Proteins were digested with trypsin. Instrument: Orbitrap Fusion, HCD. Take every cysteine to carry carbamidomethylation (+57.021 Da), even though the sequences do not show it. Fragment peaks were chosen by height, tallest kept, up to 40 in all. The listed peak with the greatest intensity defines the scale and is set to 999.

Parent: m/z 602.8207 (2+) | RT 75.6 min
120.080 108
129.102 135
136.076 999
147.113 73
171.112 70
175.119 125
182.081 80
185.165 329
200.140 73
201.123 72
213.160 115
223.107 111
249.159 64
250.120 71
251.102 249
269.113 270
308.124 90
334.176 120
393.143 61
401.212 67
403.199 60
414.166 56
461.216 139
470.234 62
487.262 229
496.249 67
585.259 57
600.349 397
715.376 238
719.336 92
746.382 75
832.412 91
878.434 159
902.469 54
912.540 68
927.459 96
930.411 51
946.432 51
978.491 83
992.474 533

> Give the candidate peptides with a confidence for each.
1. VINYDLPTNR (firm, 99%)

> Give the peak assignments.
mz,ion
136.076,imm Y
175.119,y1
185.165,a2
213.160,b2
393.143,internal NYD
470.234,y4-NH3
487.262,y4
600.349,y5
715.376,y6
878.434,y7
992.474,y8

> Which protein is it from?
Eukaryotic initiation factor 4A-I (EIF4A1, P60842), residues 344 to 353; number of other genes with the same peptide: 1.

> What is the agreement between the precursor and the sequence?
The calculated m/z comes out at 602.8197, for an error of +1.7 ppm.

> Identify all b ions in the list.
b2.

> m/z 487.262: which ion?
The ion observed at m/z 487.262 is y4. It represents the last 4 residues (PTNR), charge 1+.